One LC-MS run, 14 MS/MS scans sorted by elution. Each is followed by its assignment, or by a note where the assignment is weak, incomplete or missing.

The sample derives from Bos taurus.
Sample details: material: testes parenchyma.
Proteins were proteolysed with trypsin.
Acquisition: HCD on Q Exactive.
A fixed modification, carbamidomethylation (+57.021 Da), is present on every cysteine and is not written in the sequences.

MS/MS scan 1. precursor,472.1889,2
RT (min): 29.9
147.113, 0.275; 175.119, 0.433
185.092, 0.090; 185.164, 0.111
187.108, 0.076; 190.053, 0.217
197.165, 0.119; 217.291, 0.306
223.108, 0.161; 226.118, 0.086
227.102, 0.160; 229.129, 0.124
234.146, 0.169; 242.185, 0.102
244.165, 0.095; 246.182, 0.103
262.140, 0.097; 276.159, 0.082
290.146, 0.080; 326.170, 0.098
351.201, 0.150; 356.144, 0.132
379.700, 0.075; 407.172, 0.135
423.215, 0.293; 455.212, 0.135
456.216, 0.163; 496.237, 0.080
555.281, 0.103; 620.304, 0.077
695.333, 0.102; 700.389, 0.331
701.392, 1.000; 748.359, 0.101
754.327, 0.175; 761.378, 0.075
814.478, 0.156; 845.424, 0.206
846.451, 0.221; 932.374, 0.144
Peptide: (ac)-M(ox)EEFDSK
ID confidence: 0.90
Alternatives: none found
Calculated mass: 942.3641 Da | Share of listed intensity explained: 13% | From protein: Craniofacial development protein 2 (CFDP2, O02751) | Position in protein: 1-7
Fragment annotation: y1 147.113 | b1 190.053 | y6 754.327 | y2 234.146 | y4 496.237

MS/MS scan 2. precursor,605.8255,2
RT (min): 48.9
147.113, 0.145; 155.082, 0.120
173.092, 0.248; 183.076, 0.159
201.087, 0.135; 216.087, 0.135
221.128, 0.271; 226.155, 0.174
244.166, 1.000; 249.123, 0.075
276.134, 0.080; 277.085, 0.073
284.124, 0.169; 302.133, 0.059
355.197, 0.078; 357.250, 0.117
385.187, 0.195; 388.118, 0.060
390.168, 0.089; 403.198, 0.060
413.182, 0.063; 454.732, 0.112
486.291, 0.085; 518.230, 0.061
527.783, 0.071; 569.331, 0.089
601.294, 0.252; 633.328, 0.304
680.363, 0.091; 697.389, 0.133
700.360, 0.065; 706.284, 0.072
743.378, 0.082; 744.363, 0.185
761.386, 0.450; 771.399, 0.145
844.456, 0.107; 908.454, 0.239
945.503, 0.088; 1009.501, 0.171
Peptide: GVPSVAVPEEAR
ID confidence: 0.90
Alternatives: none found
Calculated mass: 1209.6354 Da | Share of listed intensity explained: 11% | From protein: Solute carrier family 12 member 7 (SLC12A7, A0AAA9SNA1) | Position in protein: 464-475
Fragment annotation: y5 601.294 | a3 226.155 | y7 771.399 | y10(2+) 527.783 | y6 700.360
Probable co-eluting peptide: EATFQM(ox)ELPK, charge 2, m/z 605.29; its peaks: y1 147.113 | b2 201.087 | y2 244.166 | b3 302.133 | y3 357.250 | y4 486.291 | y5 633.328 | y6 761.386 | y7 908.454 | y8 1009.501

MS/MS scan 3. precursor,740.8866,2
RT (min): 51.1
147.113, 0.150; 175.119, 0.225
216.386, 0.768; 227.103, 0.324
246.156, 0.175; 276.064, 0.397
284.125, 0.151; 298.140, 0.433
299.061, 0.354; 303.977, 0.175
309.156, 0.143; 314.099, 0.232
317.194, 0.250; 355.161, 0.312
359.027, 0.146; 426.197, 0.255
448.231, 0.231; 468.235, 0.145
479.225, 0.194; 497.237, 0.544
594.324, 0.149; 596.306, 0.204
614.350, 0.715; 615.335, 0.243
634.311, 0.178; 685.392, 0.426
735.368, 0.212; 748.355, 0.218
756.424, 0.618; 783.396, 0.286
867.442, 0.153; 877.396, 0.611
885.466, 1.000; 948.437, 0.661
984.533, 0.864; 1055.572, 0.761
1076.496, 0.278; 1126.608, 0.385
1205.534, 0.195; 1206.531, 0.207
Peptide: AGPEAAVEAAPEGALK
ID confidence: 0.99
Alternatives: none found
Calculated mass: 1479.7569 Da | Share of listed intensity explained: 53% | From protein: Nuclear receptor corepressor 2 (NCOR2, A0A3Q1MY21) | Position in protein: 885-900
Fragment annotation: y9 885.466 | y10 984.533 | y11 1055.572 | y6 614.350 | y8 756.424 | b6 497.237 | int. PEA 298.140 | y7 685.392 | y12 1126.608 | int. PE 227.103 | b4 355.161 | b5 426.197 | b7 596.306 | b6-H2O 479.225 | int. GPE 284.125 | y1 147.113
Probable co-eluting peptide: DCEQAENWMAAR, charge 2, m/z 740.80; its peaks: y1 175.119 | y2 246.156 | b2 276.064 | y3 317.194 | y4 448.231 | y5 634.311 | y6 748.355 | y7 877.396 | y8 948.437 | y9 1076.496 | y10 1205.534

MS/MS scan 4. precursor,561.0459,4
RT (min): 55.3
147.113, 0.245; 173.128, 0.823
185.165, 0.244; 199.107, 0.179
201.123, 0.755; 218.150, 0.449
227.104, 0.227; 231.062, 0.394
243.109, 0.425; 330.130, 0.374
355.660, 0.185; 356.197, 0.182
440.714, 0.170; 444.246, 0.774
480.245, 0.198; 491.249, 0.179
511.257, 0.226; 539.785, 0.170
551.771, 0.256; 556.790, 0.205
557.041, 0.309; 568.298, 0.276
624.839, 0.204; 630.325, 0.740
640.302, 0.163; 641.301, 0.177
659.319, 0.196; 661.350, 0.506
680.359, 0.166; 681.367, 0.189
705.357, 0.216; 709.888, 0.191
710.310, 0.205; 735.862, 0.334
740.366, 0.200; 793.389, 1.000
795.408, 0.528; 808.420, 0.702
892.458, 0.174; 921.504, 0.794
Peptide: KGEEEHLGILGPQLHANVGDK
ID confidence: 0.90
Alternatives: none found
Calculated mass: 2240.1549 Da | Share of listed intensity explained: 17% | From protein: ferroxidase (CP, A0AAA9T0U0) | Position in protein: 789-809
Fragment annotation: parent-NH3(4+) M+1 557.041 | y11(2+) 568.298 | y1 147.113 | parent-NH3(4+) 556.790 | b6 710.310 | y12(2+) 624.839 | y7 740.366 | y14(2+) 709.888 | b6(2+) 355.660 | b8(2+) 440.714 | y10(2+) 539.785
Probable co-eluting peptide: DDVYWPEAK, charge 2, m/z 561.76; its peaks: y2 218.150 | b2 231.062 | b3 330.130 | y4 444.246 | y5 630.325 | y6 793.389 | y7 892.458

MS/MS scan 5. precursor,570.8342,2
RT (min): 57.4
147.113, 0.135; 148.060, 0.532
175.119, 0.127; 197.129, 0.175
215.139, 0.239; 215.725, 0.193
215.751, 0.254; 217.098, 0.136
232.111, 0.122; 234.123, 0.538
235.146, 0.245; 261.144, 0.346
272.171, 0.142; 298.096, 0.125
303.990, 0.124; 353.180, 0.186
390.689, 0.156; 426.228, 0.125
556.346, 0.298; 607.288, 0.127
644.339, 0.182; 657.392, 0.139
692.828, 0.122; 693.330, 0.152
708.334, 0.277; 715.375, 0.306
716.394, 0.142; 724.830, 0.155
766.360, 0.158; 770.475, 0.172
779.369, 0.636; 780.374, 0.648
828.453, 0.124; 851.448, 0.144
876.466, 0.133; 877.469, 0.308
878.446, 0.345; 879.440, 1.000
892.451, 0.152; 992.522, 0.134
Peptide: EIQLTPQIAK
ID confidence: 0.90
Alternatives: none found
Calculated mass: 1139.6550 Da | Share of listed intensity explained: 12% | From protein: [histone-H3]-N(6),N(6)-dimethyl-L-lysine(4) FAD-dependent demethylase (KDM1B, A0A3Q1LGR3) | Position in protein: 257-266
Fragment annotation: y5 556.346 | a2 215.139 | b3-H2O 353.180 | y7 770.475 | y6 657.392 | y1 147.113
Probable co-eluting peptide: NFCVCHLATGDM(ox)LR, charge 3, m/z 570.59; its peaks: y1 175.119 | y5 607.288 | y6 708.334 | y7 779.369 | y8 892.451

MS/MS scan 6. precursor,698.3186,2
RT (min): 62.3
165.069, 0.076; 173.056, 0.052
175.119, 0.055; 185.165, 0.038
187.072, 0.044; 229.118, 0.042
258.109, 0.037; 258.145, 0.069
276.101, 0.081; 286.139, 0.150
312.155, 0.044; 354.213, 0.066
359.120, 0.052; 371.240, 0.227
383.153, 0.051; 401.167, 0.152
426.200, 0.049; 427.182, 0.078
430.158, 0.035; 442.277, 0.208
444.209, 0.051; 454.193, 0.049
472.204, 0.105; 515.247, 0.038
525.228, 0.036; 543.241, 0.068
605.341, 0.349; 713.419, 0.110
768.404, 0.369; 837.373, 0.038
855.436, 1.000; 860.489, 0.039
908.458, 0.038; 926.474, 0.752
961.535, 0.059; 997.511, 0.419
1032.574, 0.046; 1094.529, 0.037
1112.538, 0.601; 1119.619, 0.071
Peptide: VICWAEDM(ox)LDK
ID confidence: 0.60
Alternatives: none found
Fragment annotation: a2 185.165 | y7 837.373

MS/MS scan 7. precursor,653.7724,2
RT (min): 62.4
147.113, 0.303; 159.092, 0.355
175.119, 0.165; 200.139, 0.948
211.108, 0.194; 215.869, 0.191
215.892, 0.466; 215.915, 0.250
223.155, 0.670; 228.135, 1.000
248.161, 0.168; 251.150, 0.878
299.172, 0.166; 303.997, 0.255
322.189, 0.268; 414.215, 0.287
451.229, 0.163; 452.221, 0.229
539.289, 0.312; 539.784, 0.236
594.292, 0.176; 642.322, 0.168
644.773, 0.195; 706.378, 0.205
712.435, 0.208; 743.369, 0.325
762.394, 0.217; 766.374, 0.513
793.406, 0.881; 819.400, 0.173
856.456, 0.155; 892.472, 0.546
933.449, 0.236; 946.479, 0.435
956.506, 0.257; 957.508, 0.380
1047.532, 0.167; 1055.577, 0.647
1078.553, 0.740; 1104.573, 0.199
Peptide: (ac)-MDDHSLDEFR
ID confidence: 0.90
Alternatives: none found
Calculated mass: 1305.5296 Da | Share of listed intensity explained: 11% | From protein: F-box/WD repeat-containing protein 8 (FBXW8, E1BGE6) | Position in protein: 1-10
Fragment annotation: y6 766.374 | y2 322.189 | y7(2+) 452.221 | parent-H2O(2+) 644.773 | y1 175.119 | y3 451.229
Probable co-eluting peptide: VQASLAANTFTITGHAETK, charge 3, m/z 654.01; its peaks: y1 147.113 | b2 228.135 | y2 248.161 | b3 299.172 | y6 642.322 | y7 743.369 | b9 856.456 | y9 957.508 | b11 1104.573

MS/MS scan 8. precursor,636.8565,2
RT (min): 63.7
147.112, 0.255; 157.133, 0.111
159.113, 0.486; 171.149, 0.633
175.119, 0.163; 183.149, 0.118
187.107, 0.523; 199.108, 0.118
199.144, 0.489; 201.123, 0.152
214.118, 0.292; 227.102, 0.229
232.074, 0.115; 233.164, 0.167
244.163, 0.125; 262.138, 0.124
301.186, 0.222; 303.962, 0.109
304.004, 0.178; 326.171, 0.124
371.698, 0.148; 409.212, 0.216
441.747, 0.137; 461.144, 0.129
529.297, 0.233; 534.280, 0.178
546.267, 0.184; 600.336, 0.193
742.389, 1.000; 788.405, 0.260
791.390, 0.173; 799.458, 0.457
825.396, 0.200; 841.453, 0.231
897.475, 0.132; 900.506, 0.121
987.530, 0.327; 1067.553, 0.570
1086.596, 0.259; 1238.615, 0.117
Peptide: SVVSTPVDLEVK
ID confidence: 0.90
Alternatives: none found
Calculated mass: 1271.6973 Da | Share of listed intensity explained: 26% | From protein: Sterol regulatory element-binding protein cleavage-activating protein (SCAP, A6QM06) | Position in protein: 367-378
Fragment annotation: b2 187.107 | a2 159.113 | y7 799.458 | y9 987.530 | y10 1086.596 | y1 147.112 | y8-H2O(2+) 441.747 | y8 900.506

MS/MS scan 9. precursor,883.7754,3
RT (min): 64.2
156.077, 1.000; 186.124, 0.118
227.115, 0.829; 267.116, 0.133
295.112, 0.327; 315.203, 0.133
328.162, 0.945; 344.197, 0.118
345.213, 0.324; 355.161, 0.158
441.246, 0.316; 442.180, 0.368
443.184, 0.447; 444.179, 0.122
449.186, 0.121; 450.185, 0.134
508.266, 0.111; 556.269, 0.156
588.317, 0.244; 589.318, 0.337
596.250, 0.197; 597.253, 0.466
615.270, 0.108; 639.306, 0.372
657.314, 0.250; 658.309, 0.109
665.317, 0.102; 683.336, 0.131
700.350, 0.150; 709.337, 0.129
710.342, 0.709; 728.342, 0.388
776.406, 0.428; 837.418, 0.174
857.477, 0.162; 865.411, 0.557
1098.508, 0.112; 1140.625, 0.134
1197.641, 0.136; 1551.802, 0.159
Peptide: NVDAPAASSEGVPEQGPSVEGLNVPTK
ID confidence: 0.60
Alternatives: none found
Fragment annotation: y15(2+) 776.406 | b7 639.306 | y3 345.213 | y8 857.477 | y15 1551.802 | y12 1197.641 | y11 1140.625 | a2 186.124 | b12 1098.508

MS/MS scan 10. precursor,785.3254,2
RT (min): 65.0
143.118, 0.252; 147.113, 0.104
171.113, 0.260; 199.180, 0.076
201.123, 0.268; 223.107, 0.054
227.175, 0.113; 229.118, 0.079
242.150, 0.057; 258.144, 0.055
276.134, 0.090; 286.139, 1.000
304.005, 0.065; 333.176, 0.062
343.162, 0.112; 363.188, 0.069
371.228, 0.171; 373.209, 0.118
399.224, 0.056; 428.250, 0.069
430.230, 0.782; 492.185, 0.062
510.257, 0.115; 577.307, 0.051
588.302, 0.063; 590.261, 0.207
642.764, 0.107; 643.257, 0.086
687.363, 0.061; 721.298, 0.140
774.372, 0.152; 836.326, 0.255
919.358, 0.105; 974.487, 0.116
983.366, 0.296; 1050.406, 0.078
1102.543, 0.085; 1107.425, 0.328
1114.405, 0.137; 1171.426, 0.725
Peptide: GLDIGMM(ox)DMCPGEK
ID confidence: 0.98
Alternatives: none found
Calculated mass: 1568.6343 Da | Share of listed intensity explained: 77% | From protein: peptidylprolyl isomerase (FKBP7, F6RD06) | Position in protein: 95-108
Fragment annotation: b3 286.139 | y4 430.230 | y10 1171.426 | y10-CH4SO 1107.425 | y8 983.366 | int. LD-CO 201.123 | b2 171.113 | y7 836.326 | a2 143.118 | y5 590.261 | a4 371.228 | y6 721.298 | y9 1114.405 | y11(2+) 642.764 | y1 147.113 | int. LD 229.118 | y9-CH4SO 1050.406 | y3 333.176 | y8(2+) 492.185 | b4 399.224 | a3 258.144

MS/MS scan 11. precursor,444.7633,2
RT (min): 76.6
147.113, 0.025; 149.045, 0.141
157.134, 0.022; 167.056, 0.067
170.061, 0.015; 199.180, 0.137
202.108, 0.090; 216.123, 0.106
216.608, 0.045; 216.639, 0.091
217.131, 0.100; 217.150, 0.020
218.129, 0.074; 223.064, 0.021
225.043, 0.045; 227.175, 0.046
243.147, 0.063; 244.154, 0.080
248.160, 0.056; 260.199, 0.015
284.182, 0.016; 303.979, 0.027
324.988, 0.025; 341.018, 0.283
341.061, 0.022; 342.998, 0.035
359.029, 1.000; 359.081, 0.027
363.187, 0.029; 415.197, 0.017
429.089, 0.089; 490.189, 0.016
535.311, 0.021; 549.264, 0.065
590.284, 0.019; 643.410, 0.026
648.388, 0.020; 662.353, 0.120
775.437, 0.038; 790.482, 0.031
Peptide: LLLWDTK
ID confidence: 0.95
Alternatives: none found
Calculated mass: 887.5117 Da | Share of listed intensity explained: 16% | From protein: WD repeat-containing protein 91 (WDR91, Q2HJE1) | Position in protein: 541-547
Fragment annotation: a2 199.180 | y5 662.353 | y4 549.264 | y2 248.160 | b2 227.175 | y6 775.437 | y3 363.187 | y1 147.113

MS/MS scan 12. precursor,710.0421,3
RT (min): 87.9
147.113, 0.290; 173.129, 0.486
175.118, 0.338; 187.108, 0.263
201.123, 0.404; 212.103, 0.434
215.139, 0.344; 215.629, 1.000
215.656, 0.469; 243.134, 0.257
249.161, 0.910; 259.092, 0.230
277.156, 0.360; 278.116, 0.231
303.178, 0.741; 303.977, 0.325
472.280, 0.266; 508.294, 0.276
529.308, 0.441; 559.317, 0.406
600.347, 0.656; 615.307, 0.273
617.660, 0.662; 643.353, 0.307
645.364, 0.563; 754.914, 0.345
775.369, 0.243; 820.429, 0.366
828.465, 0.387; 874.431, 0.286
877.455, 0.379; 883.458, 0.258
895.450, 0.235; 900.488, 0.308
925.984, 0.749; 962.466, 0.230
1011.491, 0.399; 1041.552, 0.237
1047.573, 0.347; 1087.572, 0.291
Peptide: LYPNMTAVLLHNTQLDQR isolated at M+1
ID confidence: 0.90
Alternatives: none found
Calculated mass: 2126.0943 Da | Share of listed intensity explained: 35%
Fragment annotation: a2 249.161 | y16(2+) 925.984 | y2 303.178 | y16(3+) 617.660 | y8 1011.491 | y15(2+) 877.455 | y14(2+) 820.429 | b2 277.156 | y13(2+) 754.914 | y1 175.118 | y7 874.431

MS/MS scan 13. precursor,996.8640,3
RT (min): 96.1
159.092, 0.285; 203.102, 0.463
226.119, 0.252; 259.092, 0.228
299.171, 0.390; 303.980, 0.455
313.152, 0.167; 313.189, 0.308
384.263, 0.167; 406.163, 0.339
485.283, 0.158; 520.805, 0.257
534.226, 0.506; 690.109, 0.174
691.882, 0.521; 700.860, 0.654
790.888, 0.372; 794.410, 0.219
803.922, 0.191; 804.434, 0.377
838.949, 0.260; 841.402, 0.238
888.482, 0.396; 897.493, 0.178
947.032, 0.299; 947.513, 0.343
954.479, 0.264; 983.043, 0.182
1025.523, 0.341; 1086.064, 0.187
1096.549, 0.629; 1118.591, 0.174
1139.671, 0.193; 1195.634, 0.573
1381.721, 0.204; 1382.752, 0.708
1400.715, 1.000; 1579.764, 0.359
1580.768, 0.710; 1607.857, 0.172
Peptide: ILQHVLQHAVAGDPQSVVAAIDSYSLEK
ID confidence: 0.90
Alternatives: none found
Calculated mass: 2987.5716 Da | Share of listed intensity explained: 49% | From protein: Catechol O-methyltransferase (COMT, A7MBI7) | Position in protein: 60-87
Fragment annotation: b13 1382.752 | y10 1096.549 | y11 1195.634 | b13(2+) 691.882 | b17-H2O(2+) 888.482 | int. AVAG 299.171 | b15(2+) 804.434 | y9 1025.523 | b18(2+) 947.032 | y8 954.479 | b16-H2O(2+) 838.949 | b9(2+) 520.805 | int. PQ 226.119 | y7 841.402 | y13 1381.721 | b10 1139.671 | y15(2+) 803.922 | b17(2+) 897.493 | b15 1607.857 | int. PQS 313.152 | b8(2+) 485.283

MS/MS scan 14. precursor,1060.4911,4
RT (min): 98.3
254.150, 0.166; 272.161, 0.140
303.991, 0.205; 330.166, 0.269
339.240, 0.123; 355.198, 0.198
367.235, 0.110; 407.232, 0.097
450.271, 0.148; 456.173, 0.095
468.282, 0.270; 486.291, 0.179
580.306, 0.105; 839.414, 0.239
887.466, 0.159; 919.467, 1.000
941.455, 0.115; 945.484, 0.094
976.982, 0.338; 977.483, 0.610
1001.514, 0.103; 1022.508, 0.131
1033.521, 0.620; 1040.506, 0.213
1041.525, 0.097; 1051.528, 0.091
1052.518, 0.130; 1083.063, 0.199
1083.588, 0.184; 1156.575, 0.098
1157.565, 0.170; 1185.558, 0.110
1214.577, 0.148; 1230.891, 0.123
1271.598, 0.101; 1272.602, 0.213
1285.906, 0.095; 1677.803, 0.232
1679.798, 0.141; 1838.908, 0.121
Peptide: LGTITPDGADVYSYDEDDM(ox)VLDPNLAEHLSHFGIDM(ox)LK
ID confidence: 0.90
Alternatives: none found
Calculated mass: 4237.9348 Da | Share of listed intensity explained: 58% | From protein: Ubiquitin carboxyl-terminal hydrolase (USP5, F1N3P2) | Position in protein: 248-285
Fragment annotation: y16(2+) 919.467 | y18(2+) 1033.521 | y17(2+) M+1 977.483 | y17(2+) 976.982 | b5-H2O 468.282 | b13-H2O 1272.602 | y19(2+) 1083.063 | b5 486.291 | b3-H2O 254.150 | y16-CH4SO(2+) 887.466 | b3 272.161 | b11-H2O 1022.508 | b10 941.455 | b4-H2O 367.235 | y22(2+) 1271.598 | y20(2+) 1156.575 | y3 407.232 | int. PDGAD 456.173